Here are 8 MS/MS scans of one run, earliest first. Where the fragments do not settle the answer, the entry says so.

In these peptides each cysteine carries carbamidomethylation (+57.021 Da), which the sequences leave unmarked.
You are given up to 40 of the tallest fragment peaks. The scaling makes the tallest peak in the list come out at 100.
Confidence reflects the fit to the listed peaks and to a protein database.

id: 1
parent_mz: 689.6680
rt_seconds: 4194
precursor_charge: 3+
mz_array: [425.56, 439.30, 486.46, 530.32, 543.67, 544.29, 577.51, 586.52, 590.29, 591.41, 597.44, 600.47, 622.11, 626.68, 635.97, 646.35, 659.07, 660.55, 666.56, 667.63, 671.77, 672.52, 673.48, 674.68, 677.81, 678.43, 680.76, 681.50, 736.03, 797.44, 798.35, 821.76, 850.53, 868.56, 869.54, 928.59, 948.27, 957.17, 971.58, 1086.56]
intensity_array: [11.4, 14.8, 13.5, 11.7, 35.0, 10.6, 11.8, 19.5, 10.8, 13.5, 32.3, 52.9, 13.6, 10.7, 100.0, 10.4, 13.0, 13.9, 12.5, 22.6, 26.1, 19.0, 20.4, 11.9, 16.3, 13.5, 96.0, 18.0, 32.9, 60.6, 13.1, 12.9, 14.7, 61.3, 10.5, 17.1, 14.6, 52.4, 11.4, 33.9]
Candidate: DTSK(+8.01)EEMQEIALSNDNVK(+8.01)
Confidence: 85%
Alternatives: nothing close
Mass error: +0.6 ppm; Explained intensity: 52%; Observed mass: 2065.982 Da; Residues the ladder does not order: D1-E9, L12-S13, N14-V17
Matched peaks: 635.97: b11^2 | 868.56: y8 | 797.44: y7 | 600.47: b10^2 | 957.17: b17^2 | 543.67: b9^2 | 1086.56: b9 | 736.03: b13^2 | 597.44: y5 | 850.53: b15^2 or y8-H2O | 591.41: b10-H2O^2 | 798.35: y7 13C | 869.54: y8 13C

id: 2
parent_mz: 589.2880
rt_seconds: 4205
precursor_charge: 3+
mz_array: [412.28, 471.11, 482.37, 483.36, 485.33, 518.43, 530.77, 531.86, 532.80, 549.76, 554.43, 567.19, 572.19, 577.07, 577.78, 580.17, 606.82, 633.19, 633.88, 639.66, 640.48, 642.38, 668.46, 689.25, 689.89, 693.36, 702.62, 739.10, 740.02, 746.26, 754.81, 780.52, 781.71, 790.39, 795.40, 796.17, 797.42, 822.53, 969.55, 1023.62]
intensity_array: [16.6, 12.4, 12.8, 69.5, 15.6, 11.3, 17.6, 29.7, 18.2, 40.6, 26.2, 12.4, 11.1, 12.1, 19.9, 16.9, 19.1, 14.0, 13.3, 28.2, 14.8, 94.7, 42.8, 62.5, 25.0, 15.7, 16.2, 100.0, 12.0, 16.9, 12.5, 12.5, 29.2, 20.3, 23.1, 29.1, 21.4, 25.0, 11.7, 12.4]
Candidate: DAAVHAQEFENAANLR(+10.01)
Confidence: 99%
Alternatives: nothing close
Mass error: +0.2 ppm; Explained intensity: 39%; Observed mass: 1764.842 Da; Residues the ladder does not order: D1-A2, A3-Q7, N14-R16
Matched peaks: 642.38: b12^2 | 483.36: y4 | 668.46: y6 | 549.76: b10^2 | 554.43: y5 | 822.53: b8 | 790.39: y14^2 | 606.82: b11^2 | 412.28: y3 | 693.36: b7 | 485.33: b9^2 | 969.55: b9

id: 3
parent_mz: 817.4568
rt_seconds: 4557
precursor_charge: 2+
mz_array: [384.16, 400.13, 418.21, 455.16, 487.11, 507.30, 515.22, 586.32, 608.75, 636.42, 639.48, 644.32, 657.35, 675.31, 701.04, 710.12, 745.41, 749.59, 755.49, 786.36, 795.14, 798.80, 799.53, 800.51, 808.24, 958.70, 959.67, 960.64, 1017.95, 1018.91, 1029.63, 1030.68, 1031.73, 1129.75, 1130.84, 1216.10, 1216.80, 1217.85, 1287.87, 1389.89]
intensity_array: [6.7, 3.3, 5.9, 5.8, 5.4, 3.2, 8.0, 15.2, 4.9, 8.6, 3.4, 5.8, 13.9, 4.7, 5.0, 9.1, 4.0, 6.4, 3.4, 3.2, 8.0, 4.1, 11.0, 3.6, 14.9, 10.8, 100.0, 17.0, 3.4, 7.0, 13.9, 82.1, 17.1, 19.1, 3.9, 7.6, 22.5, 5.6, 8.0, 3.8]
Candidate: SGAMASVAPIISEVK(+8.01)R(+10.01)
Confidence: 99%
Alternatives: nothing close
Mass error: +0.2 ppm; Explained intensity: 73%; Observed mass: 1632.899 Da; Residues the ladder does not order: S1-G2, P9-I10, S12-R16
Matched peaks: 959.67: y8 | 1030.68: y9 | 1216.80: y11 | 1129.75: y10 | 1031.73: y9 13C | 960.64: y8 13C | 586.32: b7-H2O | 657.35: b8-H2O | 710.12: y13^2 | 636.42: y5 | 1287.87: y12 | 749.59: y6 | 418.21: b5 | 1217.85: y11 13C | 487.11: b6-H2O | 701.04: y13-H2O^2 | 675.31: b8 | 745.41: y14^2 | 1130.84: y10 13C | 400.13: b5-H2O

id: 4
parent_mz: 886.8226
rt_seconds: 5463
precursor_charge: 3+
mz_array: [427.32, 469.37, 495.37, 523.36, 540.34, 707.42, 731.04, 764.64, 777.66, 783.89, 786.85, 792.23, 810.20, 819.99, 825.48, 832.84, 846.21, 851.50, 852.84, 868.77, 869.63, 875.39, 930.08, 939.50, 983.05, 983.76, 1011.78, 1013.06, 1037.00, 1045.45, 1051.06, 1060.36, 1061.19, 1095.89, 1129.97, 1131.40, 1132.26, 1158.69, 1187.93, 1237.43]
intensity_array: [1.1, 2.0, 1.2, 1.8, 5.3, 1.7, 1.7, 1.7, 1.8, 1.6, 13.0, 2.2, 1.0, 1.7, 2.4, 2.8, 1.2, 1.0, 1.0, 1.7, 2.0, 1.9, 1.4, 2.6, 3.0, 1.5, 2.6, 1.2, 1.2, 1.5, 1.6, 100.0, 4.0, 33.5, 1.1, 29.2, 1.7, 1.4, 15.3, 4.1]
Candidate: GQVLAAPGSITPHTEFK(+8.01)AEVYVLSK(+8.01)
Confidence: 90%
Alternatives: nothing close
Mass error: +2.3 ppm; Explained intensity: 79%; Observed mass: 2657.446 Da; Residues the ladder does not order: G1-Q2, I10-T11, P12-K25
Matched peaks: 1060.36: y19^2 | 1095.89: y20^2 | 1131.40: y21^2 | 1187.93: y22^2 | 540.34: b6 | 1237.43: y23^2 | 983.05: y17^2 | 832.84: y14^2 | 1011.78: y18^2 | 939.50: y16^2 | 825.48: y23^3 | 792.23: y22^3

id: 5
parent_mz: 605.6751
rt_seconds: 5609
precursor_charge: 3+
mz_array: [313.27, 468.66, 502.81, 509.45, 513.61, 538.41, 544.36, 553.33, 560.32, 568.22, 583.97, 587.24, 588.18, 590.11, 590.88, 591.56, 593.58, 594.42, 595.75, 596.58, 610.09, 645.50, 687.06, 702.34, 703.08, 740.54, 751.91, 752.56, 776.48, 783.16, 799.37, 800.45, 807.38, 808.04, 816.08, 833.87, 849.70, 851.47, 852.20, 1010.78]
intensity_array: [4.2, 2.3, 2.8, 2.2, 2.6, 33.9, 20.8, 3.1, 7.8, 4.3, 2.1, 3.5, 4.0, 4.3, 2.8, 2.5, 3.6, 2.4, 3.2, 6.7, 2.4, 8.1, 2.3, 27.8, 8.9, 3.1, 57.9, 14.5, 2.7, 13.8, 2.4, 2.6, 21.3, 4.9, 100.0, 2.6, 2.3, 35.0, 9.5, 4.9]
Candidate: IAQVNAVDLDEVLNR(+10.01)K(+8.01)
Confidence: 99%
Alternatives: nothing close
Mass error: +1.0 ppm; Explained intensity: 73%; Observed mass: 1814.003 Da; Residues the ladder does not order: L9-D10, E11-K16
Matched peaks: 816.08: y14^2 | 751.91: y13^2 | 851.47: y15^2 | 538.41: y14-H2O^3 | 702.34: y12^2 | 807.38: y14-H2O^2 or y14-NH3^2 | 544.36: y14^3 | 645.50: y11^2 | 560.32: y9^2 | 313.27: b3 | 502.81: y8^2 | 776.48: y6 | 610.09: y10^2

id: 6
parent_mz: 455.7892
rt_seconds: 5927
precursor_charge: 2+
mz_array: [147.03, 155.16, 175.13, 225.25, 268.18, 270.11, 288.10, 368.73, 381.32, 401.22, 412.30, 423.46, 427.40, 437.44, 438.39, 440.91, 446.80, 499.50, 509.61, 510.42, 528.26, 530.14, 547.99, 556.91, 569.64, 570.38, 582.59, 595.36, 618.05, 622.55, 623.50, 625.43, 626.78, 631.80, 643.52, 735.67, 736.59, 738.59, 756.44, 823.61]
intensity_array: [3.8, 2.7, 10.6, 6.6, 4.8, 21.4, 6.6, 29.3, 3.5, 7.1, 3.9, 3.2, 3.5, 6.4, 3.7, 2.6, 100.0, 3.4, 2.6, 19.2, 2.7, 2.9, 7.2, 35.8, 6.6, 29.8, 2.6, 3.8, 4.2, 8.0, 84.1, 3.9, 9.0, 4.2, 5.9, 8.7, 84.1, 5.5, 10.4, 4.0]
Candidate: SSILELIK(+8.01)
Confidence: 99%
Alternatives: nothing close
Mass error: +1.3 ppm; Explained intensity: 72%; Observed mass: 909.564 Da; Residues the ladder does not order: none
Matched peaks: 446.80: precursor-H2O^2 | 623.50: y5 | 736.59: y6 | 368.73: y6^2 | 270.11: b3-H2O | 510.42: y4 | 175.13: b2 | 756.44: b7 | 401.22: b4 | 288.10: b3 | 643.52: b6 | 738.59: b7-H2O | 268.18: y2 | 823.61: y7 | 625.43: b6-H2O | 412.30: y7^2 | 381.32: y3 | 155.16: y1

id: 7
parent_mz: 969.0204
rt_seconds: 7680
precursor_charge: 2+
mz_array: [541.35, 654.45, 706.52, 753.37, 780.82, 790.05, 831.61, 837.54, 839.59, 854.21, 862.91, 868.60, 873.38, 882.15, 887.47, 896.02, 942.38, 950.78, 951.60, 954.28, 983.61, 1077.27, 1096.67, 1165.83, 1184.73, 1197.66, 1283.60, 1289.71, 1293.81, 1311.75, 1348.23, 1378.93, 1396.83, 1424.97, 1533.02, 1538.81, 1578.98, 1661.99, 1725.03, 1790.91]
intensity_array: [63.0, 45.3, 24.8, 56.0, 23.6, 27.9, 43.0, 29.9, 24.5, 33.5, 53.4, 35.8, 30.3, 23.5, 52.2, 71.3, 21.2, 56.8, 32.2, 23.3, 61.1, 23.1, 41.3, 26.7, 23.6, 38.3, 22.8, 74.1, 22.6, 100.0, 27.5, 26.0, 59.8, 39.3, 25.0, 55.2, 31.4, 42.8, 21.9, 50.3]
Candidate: LVSVNLNTIDDVLK(+8.01)EEQ
Confidence: 99%
Alternatives: nothing close
Mass error: +0.9 ppm; Explained intensity: 62%; Observed mass: 1936.026 Da; Residues the ladder does not order: L1-V2, S3-V4
Matched peaks: 1311.75: y11 | 896.02: b16^2 | 541.35: y4 | 983.61: y8 | 1396.83: b13 | 753.37: y6 | 1538.81: y13 | 862.91: y15^2 | 1790.91: b16 | 654.45: y5 | 831.61: b15^2 | 1661.99: b15 | 1096.67: y9 | 1424.97: y12 | 1197.66: y10 | 868.60: y7 | 1378.93: b13-H2O | 1533.02: b14 | 1184.73: b11 | 1293.81: y11-H2O | 1725.03: y15

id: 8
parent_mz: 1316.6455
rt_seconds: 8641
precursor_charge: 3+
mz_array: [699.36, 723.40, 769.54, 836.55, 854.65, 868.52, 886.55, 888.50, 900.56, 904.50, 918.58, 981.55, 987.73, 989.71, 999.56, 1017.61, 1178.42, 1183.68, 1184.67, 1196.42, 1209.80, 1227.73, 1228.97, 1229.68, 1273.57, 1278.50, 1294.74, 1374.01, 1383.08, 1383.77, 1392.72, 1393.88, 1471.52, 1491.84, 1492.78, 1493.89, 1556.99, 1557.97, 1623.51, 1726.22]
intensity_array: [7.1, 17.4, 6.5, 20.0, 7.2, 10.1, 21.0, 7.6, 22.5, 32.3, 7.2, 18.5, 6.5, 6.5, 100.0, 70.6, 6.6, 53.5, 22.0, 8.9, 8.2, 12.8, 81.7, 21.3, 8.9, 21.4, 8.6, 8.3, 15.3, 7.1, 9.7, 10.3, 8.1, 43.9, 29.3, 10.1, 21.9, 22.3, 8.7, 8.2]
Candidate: GNDVLGILCHVDVVPAGDGWDSN(+0.98)PFEPVVTEDAIIAR
Confidence: 50%
Alternatives: nothing close
Observed mass: 3946.915 Da
Matched peaks: 1228.97: y23^2 | 1183.68: y11 | 1491.84: b14 | 1492.78: b14 13C | 1557.97: y14 13C | 1184.67: y11 13C | 1556.99: y14 | 1278.50: y24^2 | 836.55: y15^2 | 1383.08: b26^2 | 1393.88: b13 13C | 1392.72: b13 | 1196.42: b23^2 | 1294.74: y12-H2O | 888.50: y8 | 1178.42: b11 | 987.73: y9 | 769.54: y7-H2O

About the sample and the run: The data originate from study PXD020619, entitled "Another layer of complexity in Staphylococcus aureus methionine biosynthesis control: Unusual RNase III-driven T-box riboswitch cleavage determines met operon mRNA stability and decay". Sample organism: Staphylococcus aureus subsp. aureus str. Newman. For digestion, trypsin was used. The data were collected using CID fragmentation. Fragment masses are of low resolution, good to about 0.5 m/z.